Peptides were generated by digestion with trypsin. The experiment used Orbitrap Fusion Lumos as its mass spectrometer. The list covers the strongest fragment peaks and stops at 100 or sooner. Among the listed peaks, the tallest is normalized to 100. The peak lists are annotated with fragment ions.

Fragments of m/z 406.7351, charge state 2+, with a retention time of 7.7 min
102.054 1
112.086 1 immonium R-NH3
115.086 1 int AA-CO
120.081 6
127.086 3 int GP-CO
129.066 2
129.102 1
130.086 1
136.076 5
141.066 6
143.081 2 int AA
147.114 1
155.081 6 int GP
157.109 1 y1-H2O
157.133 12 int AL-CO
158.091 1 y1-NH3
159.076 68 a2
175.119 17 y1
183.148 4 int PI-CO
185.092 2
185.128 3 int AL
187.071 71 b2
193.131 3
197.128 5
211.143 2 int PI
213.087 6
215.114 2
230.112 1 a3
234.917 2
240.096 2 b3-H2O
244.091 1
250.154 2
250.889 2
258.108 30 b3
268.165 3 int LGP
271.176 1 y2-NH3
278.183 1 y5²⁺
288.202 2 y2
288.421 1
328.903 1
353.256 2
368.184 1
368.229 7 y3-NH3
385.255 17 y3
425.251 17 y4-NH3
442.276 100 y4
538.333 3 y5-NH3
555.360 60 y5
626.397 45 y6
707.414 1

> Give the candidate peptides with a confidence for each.
DAALGPIR
Probability correct: 99%
Other contenders: none

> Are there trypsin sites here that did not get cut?
Zero.

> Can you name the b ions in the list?
b2 and b3.

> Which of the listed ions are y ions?
y1, y2, y3, y4, y5 and y6.

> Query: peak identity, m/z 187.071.
At m/z 187.071 the ion is b2, which denotes the first 2 residues (DA), charge 1+.